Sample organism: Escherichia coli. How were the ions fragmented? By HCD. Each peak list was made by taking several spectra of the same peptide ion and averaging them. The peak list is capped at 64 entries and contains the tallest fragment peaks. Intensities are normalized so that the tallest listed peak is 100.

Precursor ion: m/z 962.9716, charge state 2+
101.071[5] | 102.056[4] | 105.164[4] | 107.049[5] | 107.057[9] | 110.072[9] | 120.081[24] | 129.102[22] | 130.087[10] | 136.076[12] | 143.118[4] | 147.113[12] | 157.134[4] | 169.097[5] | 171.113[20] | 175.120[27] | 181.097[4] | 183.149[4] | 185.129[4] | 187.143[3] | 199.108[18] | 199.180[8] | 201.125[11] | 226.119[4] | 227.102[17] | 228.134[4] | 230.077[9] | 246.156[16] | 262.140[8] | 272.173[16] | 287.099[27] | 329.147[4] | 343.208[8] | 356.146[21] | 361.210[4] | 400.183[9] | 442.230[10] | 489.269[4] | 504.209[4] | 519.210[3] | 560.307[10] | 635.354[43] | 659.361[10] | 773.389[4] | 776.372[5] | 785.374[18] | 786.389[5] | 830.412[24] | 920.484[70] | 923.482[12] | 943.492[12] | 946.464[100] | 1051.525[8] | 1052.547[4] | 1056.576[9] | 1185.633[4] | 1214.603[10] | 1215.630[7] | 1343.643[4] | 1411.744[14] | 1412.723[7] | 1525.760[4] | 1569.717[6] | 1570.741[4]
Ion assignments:
y(1)+	175.120
y(2)+	272.173
y(3)+	343.208
y(8)+	773.389
y(9)+	830.412
y(10)+	943.492
y(11)+	1056.576
y(12)+	1185.633
y(15)+	1525.760
b(2)+	230.077
b(3)+	287.099
b(4)+	400.183
internal PEE	356.146
immonium E	102.056
Peptide: [Carbamyl]-ADGINPEELLGNSSAAAPR
Conf.: firm, 99%
Modifications: carbamylation on the N-terminus | Molecular formula: C79H129N25O31 | Matched intensity: 22% | Cleavages seen: 11 of 18 | Order not fixed by the main ion series: A1-D2, N5-E7, N12-A16